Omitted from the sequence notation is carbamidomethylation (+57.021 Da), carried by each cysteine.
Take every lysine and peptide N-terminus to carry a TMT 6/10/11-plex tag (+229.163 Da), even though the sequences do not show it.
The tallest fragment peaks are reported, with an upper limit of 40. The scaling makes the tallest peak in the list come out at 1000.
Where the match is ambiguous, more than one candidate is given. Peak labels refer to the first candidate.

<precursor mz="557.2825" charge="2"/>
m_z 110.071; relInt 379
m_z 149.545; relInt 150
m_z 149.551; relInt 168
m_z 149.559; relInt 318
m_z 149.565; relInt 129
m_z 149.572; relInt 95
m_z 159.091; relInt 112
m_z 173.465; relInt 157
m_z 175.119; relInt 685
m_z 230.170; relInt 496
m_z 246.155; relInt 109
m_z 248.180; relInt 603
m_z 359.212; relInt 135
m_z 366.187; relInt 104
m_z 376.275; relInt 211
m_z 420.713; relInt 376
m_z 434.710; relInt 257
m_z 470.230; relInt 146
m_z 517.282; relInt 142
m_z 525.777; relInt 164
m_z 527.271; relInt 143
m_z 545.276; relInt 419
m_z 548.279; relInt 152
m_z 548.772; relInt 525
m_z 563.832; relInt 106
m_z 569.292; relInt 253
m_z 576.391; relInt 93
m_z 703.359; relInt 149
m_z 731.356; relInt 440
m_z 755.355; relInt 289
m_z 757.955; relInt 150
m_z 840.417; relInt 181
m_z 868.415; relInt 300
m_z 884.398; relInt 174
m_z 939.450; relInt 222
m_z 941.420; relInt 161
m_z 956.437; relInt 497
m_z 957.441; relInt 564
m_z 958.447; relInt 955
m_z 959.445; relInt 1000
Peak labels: 110.071 immonium H | 159.091 immonium W | 175.119 y1 | 230.170 whole tag | 246.155 y2 | 359.212 b1 | 366.187 y3-NH3 | 434.710 b5²⁺ | 470.230 b6²⁺ | 517.282 a3 | 527.271 b3-H2O | 545.276 b3 | 548.279 precursor-H2O²⁺ | 548.772 precursor-NH3²⁺ | 569.292 y4 | 703.359 a4 | 731.356 b4 | 755.355 y6 | 840.417 a5 | 868.415 b5 | 939.450 b6
Likeliest peptide: EGEWHAR (0.98)
Chemical formula: C46[13C]4H73N14[15N]O14
Matched intensity: 48%
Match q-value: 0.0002
Protein match: P-type Na(+) transporter (CTHT_0049790, G0SBC9)
Protein positions: 485-491
Protein's organism: Chaetomium thermophilum
Residues whose order the peaks leave open: G2-E3

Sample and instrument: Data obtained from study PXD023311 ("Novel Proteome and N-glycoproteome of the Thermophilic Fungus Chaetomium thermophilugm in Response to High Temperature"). The sample analysed here came from Thermochaetoides thermophila. Sample conditions: strain: CGMCC 3.17990; material: mycelium; medium: CCM medium; time: 3 days growth; temperature: 30, 50 and 55 °C mixed in one TMT set; fraction: 3. The peptides result from digestion with trypsin. Instrument: Q Exactive Plus (fragmentation by HCD).